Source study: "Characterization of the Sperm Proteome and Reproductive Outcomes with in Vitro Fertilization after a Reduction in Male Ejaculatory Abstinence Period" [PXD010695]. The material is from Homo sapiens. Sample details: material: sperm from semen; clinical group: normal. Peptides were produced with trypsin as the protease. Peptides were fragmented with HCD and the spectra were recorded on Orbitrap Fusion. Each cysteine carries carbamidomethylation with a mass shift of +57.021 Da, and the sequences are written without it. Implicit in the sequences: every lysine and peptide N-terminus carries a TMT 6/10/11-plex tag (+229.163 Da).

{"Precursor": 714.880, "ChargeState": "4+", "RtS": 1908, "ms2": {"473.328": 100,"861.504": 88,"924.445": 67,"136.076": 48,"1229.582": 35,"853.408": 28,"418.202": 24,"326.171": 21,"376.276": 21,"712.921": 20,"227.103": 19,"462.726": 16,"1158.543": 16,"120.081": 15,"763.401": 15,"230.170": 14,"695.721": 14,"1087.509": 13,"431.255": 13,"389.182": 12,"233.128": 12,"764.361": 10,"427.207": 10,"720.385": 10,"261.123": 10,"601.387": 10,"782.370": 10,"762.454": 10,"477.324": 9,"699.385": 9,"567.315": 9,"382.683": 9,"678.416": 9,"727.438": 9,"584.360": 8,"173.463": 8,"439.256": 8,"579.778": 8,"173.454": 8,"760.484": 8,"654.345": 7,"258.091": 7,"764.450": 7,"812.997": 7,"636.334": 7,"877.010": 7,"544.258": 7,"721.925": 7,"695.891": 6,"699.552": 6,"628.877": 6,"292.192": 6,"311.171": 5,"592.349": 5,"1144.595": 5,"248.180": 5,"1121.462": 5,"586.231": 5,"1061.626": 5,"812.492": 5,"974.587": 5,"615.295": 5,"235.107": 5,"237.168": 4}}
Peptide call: TFCGSAAYAAPEVLQSIPYQPK
Reliability: 99%
Calculated mass: 2855.4933 Da | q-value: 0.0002
Assignments: 120.08 = imm F | 136.08 = imm Y | 227.10 = internal PE | 230.17 = tag ion | 233.13 = internal PY-CO | 235.11 = internal AY | 237.17 = y2^2 | 261.12 = internal PY | 326.17 = internal PEV | 376.28 = y1 | 389.18 = internal PYQ | 431.26 = y5^2 | 439.26 = internal PEVL | 473.33 = y2 | 567.32 = internal PEVLQ | 584.36 = y3-NH3 | 601.39 = y3 | 654.35 = internal PEVLQS | 764.36 = b5-H2O | 764.45 = y4 | 782.37 = b5 | 853.41 = b6 | 861.50 = y5 | 924.45 = b7 | 974.59 = y6 | 1061.63 = y7 | 1087.51 = b8 | 1158.54 = b9 | 1229.58 = b10